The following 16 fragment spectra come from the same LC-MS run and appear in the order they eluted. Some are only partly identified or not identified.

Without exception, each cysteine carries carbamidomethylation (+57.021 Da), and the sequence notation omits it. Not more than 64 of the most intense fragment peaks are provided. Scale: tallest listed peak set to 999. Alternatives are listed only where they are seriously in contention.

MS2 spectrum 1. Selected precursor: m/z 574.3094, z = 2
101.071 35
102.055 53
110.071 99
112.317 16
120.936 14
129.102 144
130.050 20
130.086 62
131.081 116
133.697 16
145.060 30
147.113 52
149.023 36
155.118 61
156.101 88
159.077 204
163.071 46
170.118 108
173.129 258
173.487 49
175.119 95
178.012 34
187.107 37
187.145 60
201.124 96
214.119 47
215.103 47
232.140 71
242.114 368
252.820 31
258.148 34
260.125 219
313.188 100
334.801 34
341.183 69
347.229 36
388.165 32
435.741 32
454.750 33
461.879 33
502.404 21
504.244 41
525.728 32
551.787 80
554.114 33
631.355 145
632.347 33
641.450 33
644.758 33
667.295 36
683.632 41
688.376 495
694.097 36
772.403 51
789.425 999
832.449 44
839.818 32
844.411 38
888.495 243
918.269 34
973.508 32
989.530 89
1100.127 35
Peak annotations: y1 175.119, y2 232.140, y5 631.355, y6 688.376, y7 789.425, y8 888.495, b2 159.077, b3 260.125, b10 973.508, y7-17 772.403, y8-18^2 435.741, b3-18 242.114, b4-18 341.183, a2 131.081, int. TV-28 173.129, int. TV 201.124, int. VTG 258.148, immonium Q 101.071
Candidate sequences: {"SATVTGGQK(+86.04)GR": "fairly confident"}
Backbone bonds with an ion: 7 of 10 | Taxon: Mus musculus | Precursor neutral mass: 1146.604 Da | Residues the ladder does not order: S1-A2, G7-K9

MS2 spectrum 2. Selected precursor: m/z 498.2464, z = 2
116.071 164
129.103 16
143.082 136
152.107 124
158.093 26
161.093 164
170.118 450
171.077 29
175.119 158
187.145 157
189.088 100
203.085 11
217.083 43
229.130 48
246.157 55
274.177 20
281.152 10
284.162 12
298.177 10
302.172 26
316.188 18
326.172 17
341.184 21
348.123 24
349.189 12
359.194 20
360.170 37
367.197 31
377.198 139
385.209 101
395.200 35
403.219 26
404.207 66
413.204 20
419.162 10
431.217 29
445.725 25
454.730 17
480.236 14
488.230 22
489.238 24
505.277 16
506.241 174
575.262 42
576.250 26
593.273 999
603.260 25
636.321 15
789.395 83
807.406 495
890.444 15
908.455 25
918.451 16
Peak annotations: y1 175.119, y2 246.157, y3 377.198, y4 506.241, y5 593.273, y6 807.406, y6^2 404.207, y7 908.455, y7^2 454.730, b2 189.088, b3 403.219, y1-17 158.093, y2-17 229.130, y3-17 360.170, y4-18 488.230, y5-18 575.262, y5-17 576.250, y6-18 789.395, y6-18^2 395.200, y7-18 890.444, y7-18^2 445.725, b2-18 171.077, b3-18 385.209, a2 161.093, precursor-18^2 489.238, int. MA 203.085, int. SE 217.083, int. K(+86.04)S-28 274.177, int. K(+86.04)S-18 284.162, int. TK(+86.04)-18 298.177, int. K(+86.04)S 302.172, int. TK(+86.04) 316.188, int. SEM 348.123, int. K(+86.04)SE-18 413.204, int. SEMA 419.162, int. K(+86.04)SE 431.217
Candidate sequences: {"STK(+86.04)SEMAR": "fairly confident"}
Backbone bonds with an ion: 7 of 7 | Taxon: Mus musculus | Precursor neutral mass: 994.478 Da | Residues the ladder does not order: none

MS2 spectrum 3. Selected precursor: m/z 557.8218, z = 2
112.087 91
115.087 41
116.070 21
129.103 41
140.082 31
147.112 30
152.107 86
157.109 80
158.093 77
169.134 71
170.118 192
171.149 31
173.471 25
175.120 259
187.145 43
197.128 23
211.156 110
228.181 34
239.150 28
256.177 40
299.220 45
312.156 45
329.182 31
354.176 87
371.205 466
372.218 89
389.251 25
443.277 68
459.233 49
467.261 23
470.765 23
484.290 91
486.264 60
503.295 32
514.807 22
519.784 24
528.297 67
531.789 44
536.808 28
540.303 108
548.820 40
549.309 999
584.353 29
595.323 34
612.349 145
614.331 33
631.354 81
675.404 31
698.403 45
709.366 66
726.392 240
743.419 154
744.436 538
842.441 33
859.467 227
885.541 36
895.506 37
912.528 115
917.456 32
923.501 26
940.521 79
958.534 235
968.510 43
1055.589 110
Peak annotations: y1 175.120, y2 389.251, y3 503.295, y4 631.354, y5 744.436, y6 859.467, y7 958.534, b2 256.177, b3 371.205, b4 484.290, b5 612.349, b6 726.392, b7 940.521, b7^2 470.765, y1-18 157.109, y1-17 158.093, y3-17 486.264, y4-17 614.331, y6-17 842.441, b2-17 239.150, b3-17 354.176, b4-17 467.261, b5-17 595.323, b6-17 709.366, b7-17 923.501, a2 228.181, a5 584.353, a7 912.528, precursor-18^2 548.820, precursor-17^2 549.309, int. NK(+86.04) 329.182, immonium R-17 112.087
Candidate sequences: {"RVDIQNK(+86.04)R": "fairly confident"}
Backbone bonds with an ion: 7 of 7 | Taxon: Mus musculus | Precursor neutral mass: 1113.629 Da | Residues the ladder does not order: none

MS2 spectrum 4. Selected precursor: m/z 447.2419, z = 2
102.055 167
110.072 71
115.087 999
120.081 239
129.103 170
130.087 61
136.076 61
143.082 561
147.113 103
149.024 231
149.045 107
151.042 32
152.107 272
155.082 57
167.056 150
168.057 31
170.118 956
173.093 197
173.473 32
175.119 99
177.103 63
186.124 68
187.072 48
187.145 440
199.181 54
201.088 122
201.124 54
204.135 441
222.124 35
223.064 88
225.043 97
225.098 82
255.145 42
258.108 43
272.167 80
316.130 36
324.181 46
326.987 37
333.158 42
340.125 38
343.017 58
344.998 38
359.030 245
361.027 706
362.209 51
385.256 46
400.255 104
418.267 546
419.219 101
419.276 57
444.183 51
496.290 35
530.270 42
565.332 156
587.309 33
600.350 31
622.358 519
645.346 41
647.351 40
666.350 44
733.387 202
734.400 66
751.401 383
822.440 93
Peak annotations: y1 147.113, y2 204.135, y3 418.267, y4 565.332, y5 622.358, y6 751.401, y7 822.440, b2 143.082, y1-18 129.103, y1-17 130.087, y2-18 186.124, y3-18 400.255, y6-18 733.387, a2 115.087, int. AE-28 173.093, int. EG 187.072, int. AE 201.088, int. AEG 258.108, int. FK(+86.04) 362.209, immonium E 102.055, immonium F 120.081
Candidate sequences: {"AAEGFK(+86.04)GK": "fairly confident"}
Backbone bonds with an ion: 7 of 7 | Taxon: Mus musculus | Precursor neutral mass: 892.469 Da | Residues the ladder does not order: none

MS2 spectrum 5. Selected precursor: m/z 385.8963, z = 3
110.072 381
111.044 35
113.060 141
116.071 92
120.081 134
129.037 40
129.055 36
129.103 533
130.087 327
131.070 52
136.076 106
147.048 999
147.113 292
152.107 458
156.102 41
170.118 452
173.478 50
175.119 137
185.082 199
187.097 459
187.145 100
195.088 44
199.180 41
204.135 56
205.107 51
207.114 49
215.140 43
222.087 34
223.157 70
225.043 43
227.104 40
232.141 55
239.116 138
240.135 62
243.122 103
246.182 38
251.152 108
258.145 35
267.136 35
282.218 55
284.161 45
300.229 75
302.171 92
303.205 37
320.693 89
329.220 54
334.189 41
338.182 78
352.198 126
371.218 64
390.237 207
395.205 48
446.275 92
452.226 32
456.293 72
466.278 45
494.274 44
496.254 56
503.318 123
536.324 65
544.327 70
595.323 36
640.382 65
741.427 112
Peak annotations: y1 147.113, y2 246.182, y3 303.205, y3^2 152.107, y4 390.237, y5 503.318, y6 640.382, y6^2 320.693, y7 741.427, y7^2 371.218, b2 302.171, y1-18 129.103, y1-17 130.087, b2-18 284.161, int. LSG-18 240.135, int. LSG 258.145, int. ITH-18 334.189, int. HLS 338.182, int. ITH 352.198, int. HLSG 395.205, immonium H 110.072
Candidate sequences: {"SK(+86.04)ITHLSGVK": "fairly confident"}
Backbone bonds with an ion: 8 of 9 | Taxon: Mus musculus | Precursor neutral mass: 1154.667 Da | Residues the ladder does not order: S1-K2

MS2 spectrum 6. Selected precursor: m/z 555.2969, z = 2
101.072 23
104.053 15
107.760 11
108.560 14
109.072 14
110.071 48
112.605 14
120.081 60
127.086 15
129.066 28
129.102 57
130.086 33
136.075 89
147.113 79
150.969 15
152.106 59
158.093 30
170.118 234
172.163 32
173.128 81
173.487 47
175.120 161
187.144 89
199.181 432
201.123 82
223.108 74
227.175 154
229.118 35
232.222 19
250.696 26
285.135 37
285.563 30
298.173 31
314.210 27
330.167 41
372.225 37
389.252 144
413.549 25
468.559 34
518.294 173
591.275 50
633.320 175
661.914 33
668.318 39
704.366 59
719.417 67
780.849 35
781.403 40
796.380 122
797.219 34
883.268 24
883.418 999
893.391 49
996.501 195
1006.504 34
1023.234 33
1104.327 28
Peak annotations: y1 175.120, y2 389.252, y3 518.294, y4 633.320, y5 796.380, y6 883.418, y7 996.501, b2 227.175, b3 314.210, y1-17 158.093, y2-17 372.225, a2 199.181, int. LS-28 173.128, int. LS 201.123, immonium Y 136.075
Candidate sequences: {"ILSYDEK(+86.04)R": "fairly confident"}
Backbone bonds with an ion: 7 of 7 | Taxon: Mus musculus | Precursor neutral mass: 1108.579 Da | Residues the ladder does not order: none

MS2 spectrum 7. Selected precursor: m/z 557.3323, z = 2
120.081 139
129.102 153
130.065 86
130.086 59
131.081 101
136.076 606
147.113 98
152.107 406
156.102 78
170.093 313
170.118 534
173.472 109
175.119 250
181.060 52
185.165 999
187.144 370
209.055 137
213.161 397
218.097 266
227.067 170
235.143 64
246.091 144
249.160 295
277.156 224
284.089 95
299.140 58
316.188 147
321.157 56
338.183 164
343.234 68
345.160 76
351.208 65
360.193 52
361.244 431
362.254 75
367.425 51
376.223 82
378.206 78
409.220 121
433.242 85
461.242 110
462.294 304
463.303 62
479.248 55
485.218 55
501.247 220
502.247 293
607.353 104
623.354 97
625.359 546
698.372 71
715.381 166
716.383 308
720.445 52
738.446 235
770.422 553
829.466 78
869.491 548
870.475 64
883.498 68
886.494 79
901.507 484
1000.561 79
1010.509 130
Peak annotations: y1 147.113, y2 361.244, y3 462.294, y4 625.359, y5 738.446, y6 901.507, y7 1000.561, b2 213.161, b3 376.223, y1-18 129.102, y1-17 130.086, y2-18 343.234, y4-18 607.353, y6-18 883.498, a2 185.165, int. LYT-18 360.193, int. LYT 378.206, immonium Y 136.076
Candidate sequences: {"IVYLYTK(+86.04)K": "fairly confident"}
Backbone bonds with an ion: 7 of 7 | Taxon: Mus musculus | Precursor neutral mass: 1112.650 Da | Residues the ladder does not order: none

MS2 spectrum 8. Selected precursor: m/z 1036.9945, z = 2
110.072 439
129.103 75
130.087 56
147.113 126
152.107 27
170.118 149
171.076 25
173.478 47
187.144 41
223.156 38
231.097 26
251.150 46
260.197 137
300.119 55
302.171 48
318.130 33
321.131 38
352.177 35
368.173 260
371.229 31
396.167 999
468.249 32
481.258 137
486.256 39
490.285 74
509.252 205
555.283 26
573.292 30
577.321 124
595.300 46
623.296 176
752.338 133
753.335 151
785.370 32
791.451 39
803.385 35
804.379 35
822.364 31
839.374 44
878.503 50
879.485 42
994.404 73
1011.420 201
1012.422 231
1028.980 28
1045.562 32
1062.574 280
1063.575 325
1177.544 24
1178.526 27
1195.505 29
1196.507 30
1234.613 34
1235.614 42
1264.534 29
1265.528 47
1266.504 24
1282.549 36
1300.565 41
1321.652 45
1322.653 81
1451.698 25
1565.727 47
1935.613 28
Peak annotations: no ion series assigned
Candidate sequences: unidentified
Precursor neutral mass: 2071.974 Da

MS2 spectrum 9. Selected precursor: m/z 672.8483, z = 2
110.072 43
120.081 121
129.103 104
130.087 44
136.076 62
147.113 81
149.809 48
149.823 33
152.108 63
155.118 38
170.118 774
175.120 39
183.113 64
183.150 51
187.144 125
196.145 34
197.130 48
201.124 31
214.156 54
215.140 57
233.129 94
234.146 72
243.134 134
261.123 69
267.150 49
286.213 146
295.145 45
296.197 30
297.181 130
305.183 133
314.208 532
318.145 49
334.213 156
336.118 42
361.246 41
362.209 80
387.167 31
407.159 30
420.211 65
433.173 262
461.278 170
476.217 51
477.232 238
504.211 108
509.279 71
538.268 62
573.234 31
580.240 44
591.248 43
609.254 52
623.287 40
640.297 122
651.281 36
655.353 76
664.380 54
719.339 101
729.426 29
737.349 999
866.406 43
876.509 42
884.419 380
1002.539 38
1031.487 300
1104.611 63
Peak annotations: y1 147.113, y2 234.146, y3 305.183, y4 420.211, y5 477.232, y6 640.297, y7 737.349, y8 884.419, y9 1031.487, b2 314.208, b3 461.278, y1-18 129.103, y1-17 130.087, y7-18 719.339, y8-18 866.406, b2-18 296.197, b2-17 297.181, a2 286.213, int. PY-28 233.129, int. PY 261.123, int. FF-28 267.150, int. FF 295.145, int. PYG 318.145, int. K(+86.04)F-28 334.213, int. YGD 336.118, int. K(+86.04)F 362.209, int. YGDA 407.159, int. PYGD 433.173, int. PYGDA 504.211, int. K(+86.04)FF 509.279, int. PYGDAS 591.248, immonium F 120.081, immonium Y 136.076
Candidate sequences: {"VK(+86.04)FFPYGDASK": "fairly confident"}
Backbone bonds with an ion: 9 of 10 | Taxon: Mus musculus | Precursor neutral mass: 1343.682 Da | Residues the ladder does not order: V1-K2

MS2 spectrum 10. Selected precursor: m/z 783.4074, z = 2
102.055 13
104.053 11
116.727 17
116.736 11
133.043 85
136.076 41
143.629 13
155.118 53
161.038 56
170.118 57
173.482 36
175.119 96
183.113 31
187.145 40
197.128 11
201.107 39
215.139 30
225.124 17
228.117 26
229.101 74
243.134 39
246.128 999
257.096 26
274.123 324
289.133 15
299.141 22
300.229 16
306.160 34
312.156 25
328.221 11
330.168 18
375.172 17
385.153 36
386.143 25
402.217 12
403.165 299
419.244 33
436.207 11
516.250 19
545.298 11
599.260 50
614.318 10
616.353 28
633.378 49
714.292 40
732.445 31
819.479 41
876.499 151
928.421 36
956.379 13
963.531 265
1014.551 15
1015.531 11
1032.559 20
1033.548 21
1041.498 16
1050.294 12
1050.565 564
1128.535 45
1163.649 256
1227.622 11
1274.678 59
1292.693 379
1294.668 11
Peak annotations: y1 175.119, y2 306.160, y3 419.244, y4 633.378, y5 732.445, y6 819.479, y7 876.499, y8 963.531, y9 1050.565, y10 1163.649, y11 1292.693, b2 274.123, b3 403.165, b4 516.250, y2-17 289.133, y3-17 402.217, y4-17 616.353, y9-18 1032.559, y11-18 1274.678, b3-18 385.153, a1 133.043, a2 246.128, a3 375.172, int. IE-28 215.139, int. IE-18 225.124, int. IE 243.134, int. ELS-18 312.156, int. ELS 330.168, immonium E 102.055, immonium M 104.053
Candidate sequences: {"CIELSSGSVK(+86.04)LMR": "fairly confident"}
Backbone bonds with an ion: 11 of 12 | Taxon: Mus musculus | Precursor neutral mass: 1564.800 Da | Residues the ladder does not order: C1-I2

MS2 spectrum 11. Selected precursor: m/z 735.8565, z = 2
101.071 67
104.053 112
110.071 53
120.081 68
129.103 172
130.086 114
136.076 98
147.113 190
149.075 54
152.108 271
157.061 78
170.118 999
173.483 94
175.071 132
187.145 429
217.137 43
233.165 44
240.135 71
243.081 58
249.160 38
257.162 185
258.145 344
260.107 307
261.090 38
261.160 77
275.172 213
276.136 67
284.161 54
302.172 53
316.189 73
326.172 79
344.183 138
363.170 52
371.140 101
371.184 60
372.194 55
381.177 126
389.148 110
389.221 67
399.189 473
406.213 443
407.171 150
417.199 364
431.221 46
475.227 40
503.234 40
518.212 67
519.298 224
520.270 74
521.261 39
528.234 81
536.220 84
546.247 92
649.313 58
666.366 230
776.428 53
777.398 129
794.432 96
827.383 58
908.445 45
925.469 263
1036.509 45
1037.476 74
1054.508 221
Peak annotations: y1 147.113, y2 275.172, y3 406.213, y4 519.298, y5 666.366, y6 794.432, y7 925.469, y8 1054.508, b3 417.199, b4 546.247, y1-18 129.103, y1-17 130.086, y2-18 257.162, y2-17 258.145, y6-17 777.398, y7-17 908.445, y8-18 1036.509, y8-17 1037.476, b3-18 399.189, b4-18 528.234, a2 175.071, int. FL-28 233.165, int. EM-18 243.081, int. MQ 260.107, int. EM 261.090, int. FL 261.160, int. QF 276.136, int. SK(+86.04)-18 284.161, int. SK(+86.04) 302.172, int. K(+86.04)E-28 316.189, int. K(+86.04)E-18 326.172, int. K(+86.04)E 344.183, int. EMQ-18 371.140, int. EMQ 389.148, int. QFL 389.221, int. K(+86.04)EM 475.227, int. EMQF 536.220, immonium Q 101.071, immonium M 104.053, immonium F 120.081
Candidate sequences: {"DSK(+86.04)EMQFLMQK": "fairly confident"}
Backbone bonds with an ion: 8 of 10 | Taxon: Mus musculus | Precursor neutral mass: 1469.698 Da | Residues the ladder does not order: D1-K3

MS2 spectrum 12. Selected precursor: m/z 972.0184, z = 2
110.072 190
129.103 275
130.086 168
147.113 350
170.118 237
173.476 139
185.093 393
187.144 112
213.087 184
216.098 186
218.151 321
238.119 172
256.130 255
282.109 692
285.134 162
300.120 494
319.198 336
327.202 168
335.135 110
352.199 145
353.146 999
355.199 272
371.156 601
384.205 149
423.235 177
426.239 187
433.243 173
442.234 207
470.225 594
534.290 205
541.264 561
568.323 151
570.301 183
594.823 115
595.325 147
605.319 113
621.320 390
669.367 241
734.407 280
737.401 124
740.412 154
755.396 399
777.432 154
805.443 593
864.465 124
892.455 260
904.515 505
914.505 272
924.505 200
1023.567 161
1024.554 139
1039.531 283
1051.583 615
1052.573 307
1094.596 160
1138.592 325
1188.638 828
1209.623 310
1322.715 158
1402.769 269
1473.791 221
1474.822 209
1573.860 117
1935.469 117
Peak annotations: y1 147.113, y2 218.151, y3 319.198, y4 433.243, y5 534.290, y6 621.320, y7 734.407, y8 805.443, y9 904.515, y10 1051.583, y11 1188.638, y11^2 594.823, y12 1402.769, y17^2 914.505, b2 213.087, b3 300.120, b4 371.156, b5 470.225, b6 541.264, b7 755.396, b8 892.455, b9 1039.531, b10 1138.592, b11 1209.623, b11^2 605.319, b12 1322.715, y1-18 129.103, y1-17 130.086, b3-18 282.109, b4-18 353.146, a2 185.093, a5 442.234, a8 864.465, int. TN 216.098, int. PSA-18 238.119, int. PSA 256.130, int. HF 285.134, int. K(+86.04)H 352.199, int. PSAV 355.199, int. HFV 384.205, int. AK(+86.04)H 423.235, int. PSAVA 426.239, int. AK(+86.04)HF 570.301, immonium H 110.072, y11^2 isotope 595.325
Candidate sequences: {"DPSAVAK(+86.04)HFVALSTNTAK": "fairly confident"}
Backbone bonds with an ion: 17 of 17 | Precursor neutral mass: 1942.022 Da | Residues the ladder does not order: none

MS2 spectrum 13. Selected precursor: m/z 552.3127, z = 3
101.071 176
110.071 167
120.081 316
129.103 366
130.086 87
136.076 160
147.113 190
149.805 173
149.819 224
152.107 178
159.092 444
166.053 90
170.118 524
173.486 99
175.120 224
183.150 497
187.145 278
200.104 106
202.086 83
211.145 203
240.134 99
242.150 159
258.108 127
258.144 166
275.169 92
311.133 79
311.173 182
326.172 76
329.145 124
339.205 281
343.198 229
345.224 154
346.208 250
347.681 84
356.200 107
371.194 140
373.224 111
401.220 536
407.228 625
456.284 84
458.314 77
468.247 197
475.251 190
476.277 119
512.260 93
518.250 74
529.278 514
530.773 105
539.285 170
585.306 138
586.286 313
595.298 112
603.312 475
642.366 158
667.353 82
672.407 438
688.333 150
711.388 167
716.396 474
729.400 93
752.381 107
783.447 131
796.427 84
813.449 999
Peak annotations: y1 147.113, y2 275.169, y3 346.208, y4 475.251, y5 603.312, y6 716.396, y7 813.449, y7^2 407.228, b2 401.220, b3 529.278, b4 642.366, b5 729.400, y1-18 129.103, y1-17 130.086, y2-17 258.144, y5-18 585.306, y5-17 586.286, y7-17 796.427, b5-18 711.388, b5-18^2 356.200, a2 373.224, int. LP-28 183.150, int. AQ 200.104, int. LP 211.145, int. QL 242.150, int. QE 258.108, int. QEA 329.145, int. PLQ 339.205, int. K(+86.04)Q 343.198, int. LQE 371.194, int. K(+86.04)QL 456.284, int. PLQE 468.247, int. PLQEA 539.285, immonium Q 101.071, immonium W 159.092
Candidate sequences: {"WK(+86.04)QLSLPLQEAQK": "fairly confident"}
Backbone bonds with an ion: 11 of 12 | Taxon: Mus musculus | Precursor neutral mass: 1653.916 Da | Residues the ladder does not order: W1-K2

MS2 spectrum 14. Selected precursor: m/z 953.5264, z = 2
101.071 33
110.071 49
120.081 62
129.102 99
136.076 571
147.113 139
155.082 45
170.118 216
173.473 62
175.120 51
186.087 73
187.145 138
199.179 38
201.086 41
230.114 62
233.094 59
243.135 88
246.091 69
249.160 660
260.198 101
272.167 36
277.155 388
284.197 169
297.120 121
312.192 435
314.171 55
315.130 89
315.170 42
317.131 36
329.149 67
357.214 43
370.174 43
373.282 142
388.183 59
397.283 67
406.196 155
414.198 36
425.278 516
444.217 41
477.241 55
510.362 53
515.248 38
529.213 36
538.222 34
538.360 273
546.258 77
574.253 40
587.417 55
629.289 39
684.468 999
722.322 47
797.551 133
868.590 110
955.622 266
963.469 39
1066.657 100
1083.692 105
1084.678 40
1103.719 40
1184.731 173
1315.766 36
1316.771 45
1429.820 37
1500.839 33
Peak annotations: y1 147.113, y2 260.198, y3 373.282, y4 587.417, y5 684.468, y6 797.551, y7 868.590, y8 955.622, y9 1083.692, y10 1184.731, y11 1315.766, y12 1429.820, y13 1500.839, b2 277.155, b3 406.196, b4 477.241, b6 722.322, y1-18 129.102, y9-17 1066.657, b3-18 388.183, b5-17 574.253, a2 249.160, int. AN 186.087, int. EA 201.086, int. TQ 230.114, int. MT 233.094, int. LE 243.135, int. NM 246.091, int. PK(+86.04)-28 284.197, int. EAN-18 297.120, int. PK(+86.04) 312.192, int. LEA 314.171, int. EAN 315.130, int. ANM 317.131, int. LPK(+86.04) 425.278, int. LPK(+86.04)I 538.360, immonium Q 101.071, immonium Y 136.076, y11 isotope 1316.771
Candidate sequences: {"YLEANMTQSALPK(+86.04)IIK": "fairly confident"}
Backbone bonds with an ion: 14 of 15 | Taxon: Mus musculus | Precursor neutral mass: 1905.038 Da | Residues the ladder does not order: Y1-L2

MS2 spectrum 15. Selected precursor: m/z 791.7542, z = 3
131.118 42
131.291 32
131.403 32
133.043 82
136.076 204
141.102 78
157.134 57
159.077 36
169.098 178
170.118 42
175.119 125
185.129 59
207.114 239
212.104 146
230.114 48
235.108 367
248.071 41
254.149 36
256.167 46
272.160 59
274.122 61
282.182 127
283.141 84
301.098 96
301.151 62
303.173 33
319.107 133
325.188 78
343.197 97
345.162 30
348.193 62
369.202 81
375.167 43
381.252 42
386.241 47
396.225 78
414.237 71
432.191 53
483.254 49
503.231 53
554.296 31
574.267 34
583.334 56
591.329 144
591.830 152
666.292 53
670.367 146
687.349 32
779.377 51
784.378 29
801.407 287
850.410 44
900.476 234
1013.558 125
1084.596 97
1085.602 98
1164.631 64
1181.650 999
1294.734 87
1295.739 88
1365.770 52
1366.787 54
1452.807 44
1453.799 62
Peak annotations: y1 175.119, y3 369.202, y4 583.334, y5 670.367, y6 801.407, y7 900.476, y8 1013.558, y9 1084.596, y10 1181.650, y10^2 591.329, y11 1294.734, y12 1365.770, y13 1452.807, b2 235.108, b3 348.193, b6 666.292, b7 779.377, b8 850.410, y6-17 784.378, y10-17 1164.631, a2 207.114, int. PA-28 141.102, int. AI-28 157.134, int. SA 159.077, int. PA 169.098, int. AI 185.129, int. AAS-18 212.104, int. AAS 230.114, int. CS 248.071, int. ALA 256.167, int. K(+86.04)G 272.160, int. IC 274.122, int. ALP 282.182, int. CSA-18 301.098, int. AASA 301.151, int. CSA 319.107, int. SALA 343.197, int. AIC 345.162, int. PALV 381.252, int. AICS 432.191, immonium C(cam) 133.043, immonium Y 136.076, y10^2 isotope 591.830, y9 isotope 1085.602, y11 isotope 1295.739, y13 isotope 1453.799
Candidate sequences: {"YAICSALAASALPALVMSK(+86.04)GHR": "fairly confident"}
Backbone bonds with an ion: 17 of 21 | Taxon: Mus musculus | Precursor neutral mass: 2372.241 Da | Residues the ladder does not order: Y1-A2, C4-A6, G20-H21

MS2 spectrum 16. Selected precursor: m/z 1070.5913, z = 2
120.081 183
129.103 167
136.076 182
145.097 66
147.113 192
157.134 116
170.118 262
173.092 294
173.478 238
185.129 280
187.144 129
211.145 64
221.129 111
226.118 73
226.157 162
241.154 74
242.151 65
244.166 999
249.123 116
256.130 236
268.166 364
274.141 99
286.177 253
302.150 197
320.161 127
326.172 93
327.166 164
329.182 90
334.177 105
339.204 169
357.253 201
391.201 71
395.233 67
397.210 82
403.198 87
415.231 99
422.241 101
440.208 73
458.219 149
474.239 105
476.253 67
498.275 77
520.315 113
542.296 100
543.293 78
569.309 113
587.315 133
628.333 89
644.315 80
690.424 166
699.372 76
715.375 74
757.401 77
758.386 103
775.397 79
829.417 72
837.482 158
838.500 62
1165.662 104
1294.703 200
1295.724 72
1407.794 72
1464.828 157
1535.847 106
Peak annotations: y1 147.113, y2 244.166, y3 357.253, y4 520.315, y6 690.424, y7 837.482, y9 1165.662, y10 1294.703, y11 1407.794, y12 1464.828, y13 1535.847, b2 185.129, b3 286.177, y1-18 129.103, y2-18 226.157, b3-18 268.166, b4-18 339.204, b6-18 587.315, b8-18 715.375, a2 157.134, int. AT-28 145.097, int. AT 173.092, int. LP 211.145, int. TF-28 221.129, int. AGI 242.151, int. TF 249.123, int. TAT-18 256.130, int. TAT 274.141, int. ATF-18 302.150, int. ATF 320.161, int. NK(+86.04) 329.182, int. GLY 334.177, int. ATFA 391.201, int. NK(+86.04)F 476.253, immonium F 120.081, immonium Y 136.076
Candidate sequences: {"LATATFAGIENK(+86.04)FGLYLPK": "fairly confident"}
Backbone bonds with an ion: 13 of 18 | Taxon: Mus musculus | Precursor neutral mass: 2139.168 Da | Residues the ladder does not order: L1-A2, A4-F6, N11-K12, G14-L15

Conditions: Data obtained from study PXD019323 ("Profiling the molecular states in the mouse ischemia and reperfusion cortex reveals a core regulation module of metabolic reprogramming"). The sample comes from Mus musculus. Proteins were cut into peptides with trypsin. The peptide ions were fragmented by HCD; the mass spectrometer was Q Exactive Plus.